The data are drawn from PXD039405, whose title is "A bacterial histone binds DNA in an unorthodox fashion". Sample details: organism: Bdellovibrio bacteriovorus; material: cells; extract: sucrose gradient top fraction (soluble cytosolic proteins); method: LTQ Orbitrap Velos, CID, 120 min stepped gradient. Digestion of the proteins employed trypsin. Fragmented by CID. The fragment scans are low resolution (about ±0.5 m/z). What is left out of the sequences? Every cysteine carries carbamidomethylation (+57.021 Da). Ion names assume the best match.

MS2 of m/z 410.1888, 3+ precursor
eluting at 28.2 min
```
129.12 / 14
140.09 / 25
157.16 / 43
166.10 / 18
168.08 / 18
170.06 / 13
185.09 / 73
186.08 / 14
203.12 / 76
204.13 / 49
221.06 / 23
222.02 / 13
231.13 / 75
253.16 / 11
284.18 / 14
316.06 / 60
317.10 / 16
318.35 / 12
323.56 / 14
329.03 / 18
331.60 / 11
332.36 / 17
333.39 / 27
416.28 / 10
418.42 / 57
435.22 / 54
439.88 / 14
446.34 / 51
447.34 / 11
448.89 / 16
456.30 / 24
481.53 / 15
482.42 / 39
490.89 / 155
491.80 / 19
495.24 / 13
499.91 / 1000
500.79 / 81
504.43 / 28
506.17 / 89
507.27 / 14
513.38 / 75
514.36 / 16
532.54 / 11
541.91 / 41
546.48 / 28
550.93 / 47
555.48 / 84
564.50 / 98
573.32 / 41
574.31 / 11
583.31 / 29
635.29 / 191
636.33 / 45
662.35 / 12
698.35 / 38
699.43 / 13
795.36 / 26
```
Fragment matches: 446.34 -> y(4)+ | 583.31 -> y(5)+ +H | 698.35 -> y(6)+ +D | 418.42 -> y(7)++ +H | 499.91 -> y(8)++ +Y | 564.50 -> y(9)++ +E | 231.13 -> b(2)+ +TE | 541.91 -> b(9)++ | 490.89 -> y(8)-H2O++ | 555.48 -> y(9)-H2O++ | 203.12 -> a(2)+ | 447.34 -> y(4)+ isotope | 699.43 -> y(6)+ isotope
Plausible peptides:
- TEYHDHLEGK - 0.90
Mods: none; Explained intensity: 55%; Protein: 2Fe-2S ferredoxin (B9G79_02955, A0A1Z3N554); Organism: Bdellovibrio bacteriovorus; Neutral mass: 1227.545 Da